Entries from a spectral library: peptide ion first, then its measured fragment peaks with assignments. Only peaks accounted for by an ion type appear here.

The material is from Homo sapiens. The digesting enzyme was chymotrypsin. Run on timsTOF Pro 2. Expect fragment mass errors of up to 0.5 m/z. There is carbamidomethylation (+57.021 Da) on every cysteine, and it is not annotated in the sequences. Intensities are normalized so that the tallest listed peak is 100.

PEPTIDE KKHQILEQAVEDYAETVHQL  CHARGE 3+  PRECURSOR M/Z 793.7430
588.4/100 b10^2
797.4/46 y7
788.1/46 parent-H2O^3
710.4/45 b12^2
538.8/38 b9^2
726.4/33 y6
597.4/27 y5
1060.5/18 b18^2
827.4/17 b14^2
635.4/17 b5
397.2/13 y3
748.5/11 b6
1075.5/10 y9
652.3/9 y11^2
1175.7/9 b10
960.5/9 y8
How sure: very strong

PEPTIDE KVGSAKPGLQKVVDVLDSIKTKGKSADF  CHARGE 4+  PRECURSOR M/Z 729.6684
897.2/100 y26^3
853.4/32 y8
624.3/14 y6
352.2/12 y3
862.0/12 y16^2
752.4/11 y7
704.4/10 b14^2
How sure: very strong

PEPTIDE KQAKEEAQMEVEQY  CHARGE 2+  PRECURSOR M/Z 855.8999
701.4/100 b12^2
847.4/83 parent-H2O^2
765.4/54 b13^2
636.8/47 b11^2
1173.5/31 b10
456.3/30 b4
585.4/24 b5
520.3/22 y4-H2O
667.3/20 y5
421.2/18 y3-H2O
798.4/17 y6
791.9/17 y13^2
785.4/14 b7
292.2/14 y2-H2O
229.2/14 a2
311.2/14 b3-NH3
926.4/12 y7
How sure: very strong